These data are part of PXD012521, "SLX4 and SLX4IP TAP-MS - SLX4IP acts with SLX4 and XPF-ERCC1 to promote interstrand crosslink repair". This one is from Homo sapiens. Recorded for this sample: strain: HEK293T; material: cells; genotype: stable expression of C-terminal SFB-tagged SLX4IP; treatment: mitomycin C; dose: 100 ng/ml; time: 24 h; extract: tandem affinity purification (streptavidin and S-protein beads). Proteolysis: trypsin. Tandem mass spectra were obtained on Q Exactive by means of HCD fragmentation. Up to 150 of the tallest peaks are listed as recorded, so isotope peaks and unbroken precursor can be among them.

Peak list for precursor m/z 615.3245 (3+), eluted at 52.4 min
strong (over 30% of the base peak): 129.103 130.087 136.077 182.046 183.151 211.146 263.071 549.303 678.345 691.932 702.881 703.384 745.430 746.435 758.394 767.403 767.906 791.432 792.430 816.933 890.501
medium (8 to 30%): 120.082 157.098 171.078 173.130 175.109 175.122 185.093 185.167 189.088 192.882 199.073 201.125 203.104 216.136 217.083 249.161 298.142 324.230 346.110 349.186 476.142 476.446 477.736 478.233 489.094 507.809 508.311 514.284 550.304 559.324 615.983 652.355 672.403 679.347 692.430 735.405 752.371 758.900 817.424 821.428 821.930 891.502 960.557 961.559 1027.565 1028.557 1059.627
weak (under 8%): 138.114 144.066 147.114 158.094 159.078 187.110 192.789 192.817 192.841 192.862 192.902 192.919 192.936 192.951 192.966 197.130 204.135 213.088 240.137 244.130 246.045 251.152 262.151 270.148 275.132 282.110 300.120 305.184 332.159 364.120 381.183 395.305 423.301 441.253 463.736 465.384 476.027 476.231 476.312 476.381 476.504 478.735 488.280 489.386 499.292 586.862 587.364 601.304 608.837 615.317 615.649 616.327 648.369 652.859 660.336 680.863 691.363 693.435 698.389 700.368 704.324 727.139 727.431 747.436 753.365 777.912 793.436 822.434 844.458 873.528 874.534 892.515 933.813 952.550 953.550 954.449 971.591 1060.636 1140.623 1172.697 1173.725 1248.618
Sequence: TTSK[Formyl]EELHVLESLSSR (confidence 70%); TTS[Formyl]KEELHVLESLSSR (confidence 20%)
Source protein: Protein SLX4IP (SLX4IP, Q5VYV7)
Species: Homo sapiens
Measured neutral mass: 1842.952 Da
Identified fragments, taking the likeliest candidate:
175.122  y1
262.151  y2
349.186  y3
549.303  y5
678.345  y6
791.432  y7
890.501  y8
1027.565  y9
514.284  y9²⁺
1140.623  y10
777.912  y13²⁺
821.428  y14²⁺
203.104  b2
704.324  b6
954.449  b8
477.736  b8²⁺
158.094  y1-NH3
332.159  y3-NH3
660.336  y6-H2O
691.363  y12-NH3²⁺
185.093  b2-H2O
175.109  a2
478.233  b8²⁺ M+1
478.735  b8²⁺ M+2
550.304  y5 M+1
679.347  y6 M+1
792.430  y7 M+1
793.436  y7 M+2
821.930  y14²⁺ M+1
822.434  y14²⁺ M+2
891.502  y8 M+1